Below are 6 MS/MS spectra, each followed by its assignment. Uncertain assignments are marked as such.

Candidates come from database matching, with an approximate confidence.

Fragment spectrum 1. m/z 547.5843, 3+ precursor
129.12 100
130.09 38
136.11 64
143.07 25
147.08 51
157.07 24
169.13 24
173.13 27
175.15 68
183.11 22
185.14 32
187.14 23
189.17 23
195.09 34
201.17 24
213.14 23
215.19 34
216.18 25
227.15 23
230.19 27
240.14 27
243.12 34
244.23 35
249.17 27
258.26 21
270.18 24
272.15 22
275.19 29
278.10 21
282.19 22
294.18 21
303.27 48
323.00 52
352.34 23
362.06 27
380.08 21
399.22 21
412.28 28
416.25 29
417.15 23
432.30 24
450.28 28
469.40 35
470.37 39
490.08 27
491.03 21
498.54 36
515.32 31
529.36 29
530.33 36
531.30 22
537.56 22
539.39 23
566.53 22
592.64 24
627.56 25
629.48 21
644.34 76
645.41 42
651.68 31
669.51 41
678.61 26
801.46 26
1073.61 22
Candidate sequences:
#1 STSS(+79.97)PYHASNLLQR (uncertain, 60%)
#2 STS(+79.97)SPYHASNLLQR (outside chance, 25%)
Species: Mus musculus
Observed mass: 1639.731 Da
Fragment ions under the best match:
175.15  y(1)
136.11  immonium Y
303.27  y(2)
515.32  precursor-H3PO4+++
416.25  y(3)
529.36  y(4)
801.46  y(7)
157.07  y(1)-H2O
189.17  b(2)
399.22  y(3)-NH3

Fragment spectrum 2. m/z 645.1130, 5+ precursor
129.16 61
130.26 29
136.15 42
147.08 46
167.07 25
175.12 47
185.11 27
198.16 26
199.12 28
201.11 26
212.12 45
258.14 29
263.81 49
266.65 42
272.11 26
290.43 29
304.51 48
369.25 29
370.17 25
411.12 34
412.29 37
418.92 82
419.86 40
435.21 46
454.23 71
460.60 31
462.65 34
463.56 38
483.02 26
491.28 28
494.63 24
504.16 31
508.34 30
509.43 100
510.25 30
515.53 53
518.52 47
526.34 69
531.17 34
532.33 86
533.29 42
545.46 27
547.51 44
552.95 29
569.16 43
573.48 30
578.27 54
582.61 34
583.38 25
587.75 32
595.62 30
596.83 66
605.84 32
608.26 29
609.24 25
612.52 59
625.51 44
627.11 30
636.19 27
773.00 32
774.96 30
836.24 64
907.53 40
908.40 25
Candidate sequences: no confident match
Observed mass: 3220.529 Da

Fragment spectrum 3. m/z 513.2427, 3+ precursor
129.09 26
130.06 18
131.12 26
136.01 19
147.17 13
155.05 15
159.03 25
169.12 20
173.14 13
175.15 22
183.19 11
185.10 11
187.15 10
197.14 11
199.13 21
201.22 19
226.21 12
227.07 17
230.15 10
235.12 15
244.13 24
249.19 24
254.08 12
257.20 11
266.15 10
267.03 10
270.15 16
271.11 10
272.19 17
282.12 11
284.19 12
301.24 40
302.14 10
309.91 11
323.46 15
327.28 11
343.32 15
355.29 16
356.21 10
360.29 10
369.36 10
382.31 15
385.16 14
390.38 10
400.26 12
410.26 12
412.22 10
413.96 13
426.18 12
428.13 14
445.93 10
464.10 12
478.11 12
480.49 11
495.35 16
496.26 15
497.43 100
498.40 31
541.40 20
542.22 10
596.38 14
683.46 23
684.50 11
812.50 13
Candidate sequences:
#1 SAAES(+79.97)ISESVPVGPK (uncertain, 60%)
#2 SAAESIS(+79.97)ESVPVGPK (outside chance, 35%)
Species: Mus musculus
Observed mass: 1536.706 Da
Fragment ions under the best match:
497.43  y(5)
301.24  y(3)
498.40  y(5) iso1
131.12  a(2)
159.03  b(2)
244.13  y(2)
683.46  y(7)
541.40  b(6)-H3PO4 or y(11)-H3PO4++
382.31  y(4)-H2O
428.13  b(5)-H3PO4 or b(8)++
596.38  y(6)
147.17  y(1)
812.50  y(8)
226.21  y(2)-H2O
400.26  y(4)
684.50  y(7) iso1
230.15  b(3)

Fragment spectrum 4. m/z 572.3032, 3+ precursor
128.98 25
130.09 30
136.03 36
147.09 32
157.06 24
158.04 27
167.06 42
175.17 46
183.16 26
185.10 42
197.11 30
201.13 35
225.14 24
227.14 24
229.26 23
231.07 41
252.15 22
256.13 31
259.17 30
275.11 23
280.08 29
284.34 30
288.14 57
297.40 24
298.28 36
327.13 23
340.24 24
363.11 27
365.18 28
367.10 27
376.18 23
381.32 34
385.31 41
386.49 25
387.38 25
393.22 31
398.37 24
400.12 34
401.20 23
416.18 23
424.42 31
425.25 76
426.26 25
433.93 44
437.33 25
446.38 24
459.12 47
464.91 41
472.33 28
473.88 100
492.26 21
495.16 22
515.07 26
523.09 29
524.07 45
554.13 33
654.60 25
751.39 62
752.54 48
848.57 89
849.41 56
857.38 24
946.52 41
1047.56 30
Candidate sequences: unassigned
Observed mass: 1713.888 Da

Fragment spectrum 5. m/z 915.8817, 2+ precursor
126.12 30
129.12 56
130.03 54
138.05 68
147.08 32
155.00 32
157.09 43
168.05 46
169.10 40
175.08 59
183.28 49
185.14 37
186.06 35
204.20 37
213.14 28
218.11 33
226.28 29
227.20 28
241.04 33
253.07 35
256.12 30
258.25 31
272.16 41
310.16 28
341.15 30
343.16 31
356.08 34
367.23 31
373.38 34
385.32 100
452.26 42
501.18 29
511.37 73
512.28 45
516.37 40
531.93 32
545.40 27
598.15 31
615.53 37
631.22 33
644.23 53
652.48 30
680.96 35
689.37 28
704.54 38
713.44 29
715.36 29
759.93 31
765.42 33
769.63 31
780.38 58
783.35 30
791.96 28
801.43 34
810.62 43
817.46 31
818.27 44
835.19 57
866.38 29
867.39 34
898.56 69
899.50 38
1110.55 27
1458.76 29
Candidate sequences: not identified
Observed mass: 1829.749 Da

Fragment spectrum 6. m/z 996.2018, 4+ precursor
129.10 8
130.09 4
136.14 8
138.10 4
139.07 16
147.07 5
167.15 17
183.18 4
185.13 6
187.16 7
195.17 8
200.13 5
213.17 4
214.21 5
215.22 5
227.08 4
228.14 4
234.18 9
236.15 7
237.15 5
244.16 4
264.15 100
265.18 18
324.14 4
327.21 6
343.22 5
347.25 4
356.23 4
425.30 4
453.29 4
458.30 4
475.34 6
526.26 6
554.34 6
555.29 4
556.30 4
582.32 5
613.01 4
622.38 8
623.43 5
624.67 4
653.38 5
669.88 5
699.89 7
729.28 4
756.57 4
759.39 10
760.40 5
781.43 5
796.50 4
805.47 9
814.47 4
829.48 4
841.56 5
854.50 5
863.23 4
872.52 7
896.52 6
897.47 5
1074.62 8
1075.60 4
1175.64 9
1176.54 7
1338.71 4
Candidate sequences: none found
Observed mass: 3980.778 Da

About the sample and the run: The sample was obtained from Mus musculus. Measurements were performed with Orbitrap Fusion Lumos as the instrument. Fragment m/z values are accurate only to about 0.5.